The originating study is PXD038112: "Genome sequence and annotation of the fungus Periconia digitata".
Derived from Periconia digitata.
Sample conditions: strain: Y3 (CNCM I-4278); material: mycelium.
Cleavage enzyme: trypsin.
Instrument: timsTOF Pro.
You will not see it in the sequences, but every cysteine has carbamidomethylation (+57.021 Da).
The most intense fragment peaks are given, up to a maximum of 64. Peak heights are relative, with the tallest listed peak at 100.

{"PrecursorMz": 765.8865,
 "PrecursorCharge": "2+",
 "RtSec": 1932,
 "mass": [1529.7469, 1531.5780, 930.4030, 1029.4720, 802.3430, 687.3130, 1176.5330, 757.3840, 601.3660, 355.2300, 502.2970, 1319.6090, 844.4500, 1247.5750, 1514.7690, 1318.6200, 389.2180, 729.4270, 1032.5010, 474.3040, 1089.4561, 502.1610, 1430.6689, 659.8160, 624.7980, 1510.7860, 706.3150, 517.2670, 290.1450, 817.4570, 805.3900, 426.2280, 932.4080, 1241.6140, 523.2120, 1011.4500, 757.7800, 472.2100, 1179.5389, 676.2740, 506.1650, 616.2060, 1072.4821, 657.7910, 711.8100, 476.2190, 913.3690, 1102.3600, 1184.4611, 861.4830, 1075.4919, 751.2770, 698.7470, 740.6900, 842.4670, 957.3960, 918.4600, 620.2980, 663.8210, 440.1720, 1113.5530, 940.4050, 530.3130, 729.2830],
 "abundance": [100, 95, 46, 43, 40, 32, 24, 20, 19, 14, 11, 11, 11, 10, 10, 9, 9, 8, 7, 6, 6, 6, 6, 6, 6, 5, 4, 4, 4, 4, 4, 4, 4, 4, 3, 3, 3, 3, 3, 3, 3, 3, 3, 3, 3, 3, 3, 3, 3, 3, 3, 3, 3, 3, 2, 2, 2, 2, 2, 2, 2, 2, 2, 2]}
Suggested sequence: VLAAFVQDPNWDR
Match probability: 99%
Formula: C70H103N19O20
Error: -2.8 ppm
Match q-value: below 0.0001
Measured neutral mass: 1529.758 Da
Fragment annotation: 290.1450 [y(2)] | 476.2190 [y(3)] | 687.3130 [y(5)] | 802.3430 [y(6)] | 930.4030 [y(7)] | 1029.4720 [y(8)] | 1176.5330 [y(9)] | 1247.5750 [y(10)] | 1318.6200 [y(11)] | 659.8160 [y(11)++] | 355.2300 [b(4)] | 502.2970 [b(5)] | 601.3660 [b(6)] | 729.4270 [b(7)] | 844.4500 [b(8)] | 1241.6140 [b(11)] | 913.3690 [y(7)-NH3] | 1011.4500 [y(8)-H2O] | 474.3040 [a(5)] | 757.3840 [precursor-NH3++] | 389.2180 [int. AAFV]